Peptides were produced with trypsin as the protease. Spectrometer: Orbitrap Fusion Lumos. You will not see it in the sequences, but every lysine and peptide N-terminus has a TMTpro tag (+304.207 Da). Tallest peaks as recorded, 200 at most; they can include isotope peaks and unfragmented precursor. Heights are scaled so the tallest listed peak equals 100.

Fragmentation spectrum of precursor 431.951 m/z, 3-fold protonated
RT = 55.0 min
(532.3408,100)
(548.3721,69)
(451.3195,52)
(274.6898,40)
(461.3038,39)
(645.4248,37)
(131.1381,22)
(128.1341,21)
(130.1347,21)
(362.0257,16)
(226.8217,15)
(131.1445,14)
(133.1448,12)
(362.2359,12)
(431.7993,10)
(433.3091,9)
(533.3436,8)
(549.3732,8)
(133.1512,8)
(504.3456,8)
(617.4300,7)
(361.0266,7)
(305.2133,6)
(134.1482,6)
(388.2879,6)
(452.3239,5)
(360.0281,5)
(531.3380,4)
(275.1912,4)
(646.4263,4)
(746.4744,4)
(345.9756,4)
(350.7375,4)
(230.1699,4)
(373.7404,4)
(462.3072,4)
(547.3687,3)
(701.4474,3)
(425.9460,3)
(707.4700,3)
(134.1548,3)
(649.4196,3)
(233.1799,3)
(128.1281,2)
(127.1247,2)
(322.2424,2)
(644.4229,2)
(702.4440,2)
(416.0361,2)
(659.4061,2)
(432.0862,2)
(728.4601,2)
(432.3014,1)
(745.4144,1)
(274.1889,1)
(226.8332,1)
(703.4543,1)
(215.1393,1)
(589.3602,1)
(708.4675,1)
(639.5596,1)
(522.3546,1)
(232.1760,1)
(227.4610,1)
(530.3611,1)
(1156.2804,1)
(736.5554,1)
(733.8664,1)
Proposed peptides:
1) GVALTPK	0.99
PTMs: only the fixed ones; Chemical formula: C47[13C]14H106N10[15N]4O15; Calculated mass: 1292.8313 Da; Bond coverage: 6 of 6; Order not fixed by the main ion series: none
Assignments: reporter at 127.12, reporter at 128.13, reporter at 128.13, reporter at 130.13, reporter at 131.14, reporter at 131.14, reporter at 133.14, reporter at 133.15, reporter at 134.15, reporter at 134.15, int(LT) at 215.14, y2^2 at 274.69, y2^2+i at 275.19, whole tag at 305.21, b1 at 362.24, precursor-H2O^3 at 425.95, y1-H2O at 433.31, y1 at 451.32, y1+i at 452.32, b2 at 461.30, b2+i at 462.31, a3 at 504.35, y2-H2O at 530.36, b3 at 532.34, b3+i at 533.34, y2 at 548.37, y2+i at 549.37, a4 at 617.43, b4 at 645.42, b4+i at 646.43, y3 at 649.42, b5-H2O at 728.46, b5 at 746.47